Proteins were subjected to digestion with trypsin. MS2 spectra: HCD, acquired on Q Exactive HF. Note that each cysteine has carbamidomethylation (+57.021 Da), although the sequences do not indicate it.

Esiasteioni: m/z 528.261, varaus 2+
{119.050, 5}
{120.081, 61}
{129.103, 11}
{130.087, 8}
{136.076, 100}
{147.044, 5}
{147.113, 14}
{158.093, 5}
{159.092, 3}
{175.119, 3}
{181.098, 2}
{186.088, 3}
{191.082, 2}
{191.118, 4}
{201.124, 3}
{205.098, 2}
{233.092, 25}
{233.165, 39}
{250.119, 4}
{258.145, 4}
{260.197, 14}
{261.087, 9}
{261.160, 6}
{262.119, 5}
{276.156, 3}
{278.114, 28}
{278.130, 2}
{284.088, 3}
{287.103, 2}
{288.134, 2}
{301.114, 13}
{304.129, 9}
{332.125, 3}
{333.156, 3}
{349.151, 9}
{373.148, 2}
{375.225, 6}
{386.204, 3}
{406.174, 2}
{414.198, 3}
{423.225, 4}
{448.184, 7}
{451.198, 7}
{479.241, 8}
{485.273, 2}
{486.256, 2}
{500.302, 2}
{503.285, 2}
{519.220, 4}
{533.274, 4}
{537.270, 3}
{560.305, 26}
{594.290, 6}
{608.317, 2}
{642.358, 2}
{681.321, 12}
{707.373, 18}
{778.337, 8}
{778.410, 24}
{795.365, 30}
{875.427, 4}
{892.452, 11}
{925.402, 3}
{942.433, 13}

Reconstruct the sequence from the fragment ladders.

The 2+ precursor ion, m/z 528.261, has neutral mass 1054.507 Da.

Here is the y series, read from the C-terminus and starting from water plus a proton (19.018):
y1 147.113: +128.095 = K
y2 260.197: +113.084 = L/I
y3 375.225: +115.028 = D
y4 503.285: +128.060 = Q
y5 560.305: +57.020 = G
y6 707.373: +147.068 = F
y7 778.410: +71.037 = A
y8 892.452: +114.042 = N
The gap from the last y ion to the whole peptide (MH+) is 163.06, which corresponds to Y

Stepping through the b ions from the N-terminus, beginning from a proton (1.007):
b2 278.114: +277.107 = a gap that may be N + Y (this step gives no order)
b3 349.151: +71.037 = A

The match is the peptide YNAFGQDIK. Its calculated mass is 1054.508 Da. The mass differences alone cannot distinguish L from I.

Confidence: 0.99
Assigned peaks: 120.081 [imm. F]; 129.103 [y1-18]; 130.087 [y1-17]; 136.076 [imm. Y]; 147.113 [y1]; 158.093 [int(NA-28)]; 186.088 [int(NA)]; 205.098 [int(FG)]; 250.119 [a2]; 260.197 [y2]; 261.087 [b2-17]; 278.114 [b2]; 301.114 [int(GQD)]; 332.125 [b3-17]; 333.156 [int(NAF)]; 349.151 [b3]; 375.225 [y3]; 414.198 [int(GQDI)]; 448.184 [int(FGQD)]; 485.273 [y4-18]; 486.256 [y4-17]; 503.285 [y4]; 560.305 [y5]; 707.373 [y6]; 778.410 [y7]; 875.427 [y8-17]; 892.452 [y8]